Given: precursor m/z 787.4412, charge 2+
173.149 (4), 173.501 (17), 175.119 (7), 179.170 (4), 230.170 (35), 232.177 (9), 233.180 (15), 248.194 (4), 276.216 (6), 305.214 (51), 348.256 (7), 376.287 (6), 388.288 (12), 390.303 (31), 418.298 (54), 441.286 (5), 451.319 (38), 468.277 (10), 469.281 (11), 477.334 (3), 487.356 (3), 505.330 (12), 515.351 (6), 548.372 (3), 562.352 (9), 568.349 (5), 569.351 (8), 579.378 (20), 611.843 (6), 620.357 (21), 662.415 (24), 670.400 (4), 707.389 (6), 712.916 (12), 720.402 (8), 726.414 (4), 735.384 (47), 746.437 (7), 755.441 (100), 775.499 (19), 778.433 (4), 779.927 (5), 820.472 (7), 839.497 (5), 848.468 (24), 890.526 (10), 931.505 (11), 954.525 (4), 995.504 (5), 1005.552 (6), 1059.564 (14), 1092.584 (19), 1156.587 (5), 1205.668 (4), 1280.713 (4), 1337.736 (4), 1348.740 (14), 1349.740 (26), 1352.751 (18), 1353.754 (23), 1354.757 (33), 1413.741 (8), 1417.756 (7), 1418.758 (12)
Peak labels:
305.214 → whole tag
390.303 → a1
418.298 → b1
451.319 → y1
477.334 → a2
505.330 → b2
562.352 → y2-17
579.378 → y2
620.357 → b3
662.415 → y3-64
707.389 → a4
726.414 → y3
735.384 → b4
755.441 → p-64(2+)
775.499 → y4-64
778.433 → p-18(2+)
820.472 → a5
839.497 → y4
848.468 → b5
890.526 → y5-64
931.505 → b6-64
954.525 → y5
995.504 → b6
1005.552 → y6-64
1059.564 → b7-64
1092.584 → y7-64
1156.587 → y7
Leading candidate: (tmtpro)-ISDDLM(ox)QK(tmtpro)
Est. probability: 99%
Mods: a TMTpro tag on the N-terminus, oxidation on M6 and a TMTpro tag on K8 | Intensity explained: 60% | Backbone bonds with an ion: 7 of 7 | Organism: Rattus norvegicus | Observed mass: 1572.868 Da

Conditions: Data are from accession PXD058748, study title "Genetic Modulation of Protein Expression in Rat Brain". In terms of species, the sample is from Rattus norvegicus. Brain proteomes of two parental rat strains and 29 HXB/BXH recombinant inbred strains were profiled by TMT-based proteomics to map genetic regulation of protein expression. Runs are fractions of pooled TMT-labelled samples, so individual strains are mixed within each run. Digestion was done with trypsin. Peptides were fragmented with HCD and the spectra were recorded on Orbitrap Fusion.